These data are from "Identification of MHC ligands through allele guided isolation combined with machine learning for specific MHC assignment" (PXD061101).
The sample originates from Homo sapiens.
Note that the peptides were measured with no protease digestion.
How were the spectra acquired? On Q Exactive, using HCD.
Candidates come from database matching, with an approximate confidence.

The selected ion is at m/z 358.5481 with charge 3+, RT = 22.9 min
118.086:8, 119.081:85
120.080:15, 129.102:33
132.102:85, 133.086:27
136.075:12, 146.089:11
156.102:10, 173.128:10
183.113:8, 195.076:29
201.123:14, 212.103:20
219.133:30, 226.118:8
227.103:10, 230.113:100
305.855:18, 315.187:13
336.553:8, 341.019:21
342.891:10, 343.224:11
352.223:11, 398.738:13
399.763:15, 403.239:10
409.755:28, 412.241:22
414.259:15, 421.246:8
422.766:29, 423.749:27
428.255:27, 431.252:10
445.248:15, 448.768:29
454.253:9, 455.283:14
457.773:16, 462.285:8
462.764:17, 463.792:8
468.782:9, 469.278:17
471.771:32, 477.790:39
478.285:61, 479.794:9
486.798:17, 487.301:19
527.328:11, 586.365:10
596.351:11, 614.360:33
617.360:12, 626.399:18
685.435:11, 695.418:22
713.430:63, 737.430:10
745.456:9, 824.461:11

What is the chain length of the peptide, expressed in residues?
Residue count: 9.

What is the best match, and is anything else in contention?
TQVKRLESL - confident, 99%

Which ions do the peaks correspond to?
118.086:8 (n/a), 119.081:85 (n/a)
120.080:15 (n/a), 129.102:33 (n/a)
132.102:85 (y1), 133.086:27 (n/a)
136.075:12 (n/a), 146.089:11 (n/a)
156.102:10 (n/a), 173.128:10 (n/a)
183.113:8 (n/a), 195.076:29 (n/a)
201.123:14 (y2-H2O), 212.103:20 (b2-H2O)
219.133:30 (y2), 226.118:8 (n/a)
227.103:10 (n/a), 230.113:100 (b2)
305.855:18 (n/a), 315.187:13 (n/a)
336.553:8 (n/a), 341.019:21 (n/a)
342.891:10 (n/a), 343.224:11 (n/a)
352.223:11 (n/a), 398.738:13 (n/a)
399.763:15 (n/a), 403.239:10 (n/a)
409.755:28 (n/a), 412.241:22 (n/a)
414.259:15 (n/a), 421.246:8 (n/a)
422.766:29 (y7^2), 423.749:27 (n/a)
428.255:27 (b7^2), 431.252:10 (n/a)
445.248:15 (n/a), 448.768:29 (n/a)
454.253:9 (n/a), 455.283:14 (n/a)
457.773:16 (n/a), 462.285:8 (n/a)
462.764:17 (b8-H2O^2), 463.792:8 (n/a)
468.782:9 (n/a), 469.278:17 (n/a)
471.771:32 (b8^2), 477.790:39 (y8-H2O^2)
478.285:61 (y8-NH3^2), 479.794:9 (n/a)
486.798:17 (y8^2), 487.301:19 (y8^2 M+1)
527.328:11 (KRLE internal), 586.365:10 (n/a)
596.351:11 (b5-NH3), 614.360:33 (n/a)
617.360:12 (y5), 626.399:18 (n/a)
685.435:11 (n/a), 695.418:22 (n/a)
713.430:63 (n/a), 737.430:10 (n/a)
745.456:9 (y6), 824.461:11 (n/a)

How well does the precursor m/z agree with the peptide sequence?
Compared with the calculated m/z (358.5486), the error amounts to -1.5 ppm.

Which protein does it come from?
Unconventional myosin-XVIIIa (MYO18A, Q92614), residues 1836 to 1844.